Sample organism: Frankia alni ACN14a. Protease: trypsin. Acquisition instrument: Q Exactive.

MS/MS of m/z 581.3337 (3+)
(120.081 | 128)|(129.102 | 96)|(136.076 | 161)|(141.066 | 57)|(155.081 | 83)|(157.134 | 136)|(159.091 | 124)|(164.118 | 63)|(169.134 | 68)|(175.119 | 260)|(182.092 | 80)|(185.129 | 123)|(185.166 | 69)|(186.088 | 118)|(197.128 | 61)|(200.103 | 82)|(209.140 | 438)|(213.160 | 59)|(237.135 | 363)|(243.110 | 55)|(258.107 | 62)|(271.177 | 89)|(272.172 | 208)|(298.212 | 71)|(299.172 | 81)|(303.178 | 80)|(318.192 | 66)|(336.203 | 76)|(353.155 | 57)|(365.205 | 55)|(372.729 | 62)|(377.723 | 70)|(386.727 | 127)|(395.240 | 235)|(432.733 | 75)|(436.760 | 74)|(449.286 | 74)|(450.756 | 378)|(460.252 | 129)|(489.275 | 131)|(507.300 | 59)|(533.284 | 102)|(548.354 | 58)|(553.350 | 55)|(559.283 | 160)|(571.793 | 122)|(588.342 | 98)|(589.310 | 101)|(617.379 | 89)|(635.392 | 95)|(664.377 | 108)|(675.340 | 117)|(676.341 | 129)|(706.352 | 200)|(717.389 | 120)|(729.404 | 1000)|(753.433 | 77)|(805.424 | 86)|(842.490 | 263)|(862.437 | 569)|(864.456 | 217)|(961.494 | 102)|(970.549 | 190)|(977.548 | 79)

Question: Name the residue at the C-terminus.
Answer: Arginine, i.e. R.

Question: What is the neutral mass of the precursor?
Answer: A neutral mass of 1740.979 Da follows from (m/z − 1.00728) × 3.

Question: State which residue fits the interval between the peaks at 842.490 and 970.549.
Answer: Here the gap is 128.059, a match for glutamine (Q) with its residue mass of 128.059.

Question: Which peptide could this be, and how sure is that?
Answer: HVVLVSHQLPVWTAR (99%)

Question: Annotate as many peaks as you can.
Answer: 159.091 = imm(W), 169.134 = int PV-CO, 175.119 = y1, 185.166 = int VL-CO, 197.128 = int PV, 209.140 = a2, 213.160 = int VL, 237.135 = b2, 336.203 = b3, 353.155 = int SHQ, 365.205 = y6²⁺, 377.723 = b7-H2O²⁺, 386.727 = b7²⁺, 449.286 = b4, 450.756 = b8²⁺, 507.300 = b9²⁺, 533.284 = y4, 548.354 = b5, 589.310 = y10-NH3²⁺, 617.379 = b6-H2O, 635.392 = b6, 729.404 = y6, 753.433 = y13²⁺, 842.490 = y7, 970.549 = y8
Likely co-fragmented peptide: GGAIGVFPEGTR, 2+, precursor 580.81. Ions: 186.088 = b3, 299.172 = b4, 559.283 = y5, 706.352 = y6, 805.424 = y7, 862.437 = y8